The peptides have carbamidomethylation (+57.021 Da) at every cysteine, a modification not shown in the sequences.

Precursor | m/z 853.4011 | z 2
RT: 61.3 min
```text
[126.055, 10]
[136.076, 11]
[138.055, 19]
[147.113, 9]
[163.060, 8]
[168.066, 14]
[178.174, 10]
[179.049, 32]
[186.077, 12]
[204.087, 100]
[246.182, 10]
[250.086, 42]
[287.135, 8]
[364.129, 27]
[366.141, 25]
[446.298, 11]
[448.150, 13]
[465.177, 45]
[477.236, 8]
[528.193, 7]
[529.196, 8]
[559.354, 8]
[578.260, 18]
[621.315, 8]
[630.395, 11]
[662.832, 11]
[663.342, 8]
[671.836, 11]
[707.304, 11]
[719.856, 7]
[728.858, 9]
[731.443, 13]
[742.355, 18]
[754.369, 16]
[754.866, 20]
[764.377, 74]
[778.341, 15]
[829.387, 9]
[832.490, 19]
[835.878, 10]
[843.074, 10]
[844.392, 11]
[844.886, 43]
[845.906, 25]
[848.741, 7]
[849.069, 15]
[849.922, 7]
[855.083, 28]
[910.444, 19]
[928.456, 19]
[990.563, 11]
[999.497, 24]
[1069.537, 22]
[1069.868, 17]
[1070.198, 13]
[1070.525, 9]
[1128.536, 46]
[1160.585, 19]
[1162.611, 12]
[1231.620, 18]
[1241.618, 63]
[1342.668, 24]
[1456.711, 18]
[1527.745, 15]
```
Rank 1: AYHEQLSVAEITNAC (secure)
Mass error: +5.8 ppm | Matched intensity: 53% | Cleavages seen: 9 of 14 | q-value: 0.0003 | Order not fixed by the main ion series: A1-L6
Peaks accounted for: 136.076 -> imm(Y), 179.049 -> y1, 250.086 -> y2, 287.135 -> TNA internal, 364.129 -> y3, 448.150 -> y4-NH3, 465.177 -> y4, 578.260 -> y5, 621.315 -> b11++, 662.832 -> b12-H2O++, 671.836 -> b12++, 707.304 -> y6, 719.856 -> b13-H2O++, 728.858 -> b13++, 742.355 -> b6, 764.377 -> b14++, 778.341 -> y7, 829.387 -> b7, 844.392 -> p-H2O++, 844.886 -> p-NH3++, 910.444 -> b8-H2O, 928.456 -> b8, 999.497 -> b9, 1128.536 -> b10, 1241.618 -> b11, 1342.668 -> b12, 1456.711 -> b13, 1527.745 -> b14

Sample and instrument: Sample details: organism: Mus musculus; material: brain; treatment: sialidase. Proteins were subjected to digestion with trypsin. The instrument was Orbitrap Fusion Lumos, and the fragmentation method was HCD.